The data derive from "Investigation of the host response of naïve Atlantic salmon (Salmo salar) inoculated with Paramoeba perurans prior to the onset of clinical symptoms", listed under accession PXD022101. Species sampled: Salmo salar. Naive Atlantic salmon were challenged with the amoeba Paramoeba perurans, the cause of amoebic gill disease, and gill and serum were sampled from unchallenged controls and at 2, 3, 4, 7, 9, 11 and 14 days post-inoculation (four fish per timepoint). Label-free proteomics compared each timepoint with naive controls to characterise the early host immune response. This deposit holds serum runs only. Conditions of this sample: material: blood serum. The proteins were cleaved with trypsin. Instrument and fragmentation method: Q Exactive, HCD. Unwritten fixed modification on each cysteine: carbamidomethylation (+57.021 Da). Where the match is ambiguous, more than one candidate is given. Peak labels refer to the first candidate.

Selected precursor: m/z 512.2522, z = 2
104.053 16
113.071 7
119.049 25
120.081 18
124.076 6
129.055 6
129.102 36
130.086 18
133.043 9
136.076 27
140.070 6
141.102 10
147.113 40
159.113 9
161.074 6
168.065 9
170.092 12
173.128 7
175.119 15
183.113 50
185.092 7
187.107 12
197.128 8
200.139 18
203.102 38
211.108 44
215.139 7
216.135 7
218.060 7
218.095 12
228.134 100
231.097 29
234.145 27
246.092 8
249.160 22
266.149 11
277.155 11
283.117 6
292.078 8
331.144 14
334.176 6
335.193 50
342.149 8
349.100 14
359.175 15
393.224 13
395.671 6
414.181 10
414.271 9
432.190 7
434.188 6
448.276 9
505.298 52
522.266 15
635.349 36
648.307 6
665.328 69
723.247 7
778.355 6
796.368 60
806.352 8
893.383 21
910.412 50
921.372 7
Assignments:
- 104.05: immonium M
- 129.10: y1-H2O+
- 130.09: y1-NH3+
- 133.04: immonium C(cam)
- 147.11: y1+
- 197.13: internal LT-H2O
- 200.14: a2+
- 211.11: b2-NH3+
- 215.14: internal LT
- 216.14: y2-H2O+
- 218.06: internal CG
- 218.10: internal NM-CO
- 228.13: b2+
- 234.15: y2+
- 246.09: internal NM
- 292.08: internal MC
- 331.14: internal CGL
- 335.19: y3+
- 342.15: b3-NH3+
- 349.10: internal MCG
- 359.18: b3+
- 432.19: internal CGLT
- 448.28: y4+
- 505.30: y5+
- 648.31: y6-NH3+
- 665.33: y6+
- 778.36: y7-H2O+
- 796.37: y7+
- 893.38: y8-NH3+
- 910.41: y8+
Proposed peptide: INMCGLTSK (prob. 99%)
Mods: only the fixed ones | Elemental formula: C41H74N12O14S2 | Calculated mass: 1022.4889 Da | Precursor error: +0.9 ppm | Share of listed intensity explained: 61% | Bond coverage: 8 of 8 | Source protein: Aspartate aminotransferase (LOC106564367, A0ABM3CJZ4) | Species: Salmo salar | Observed mass: 1022.490 Da | Stretches of unproven order: none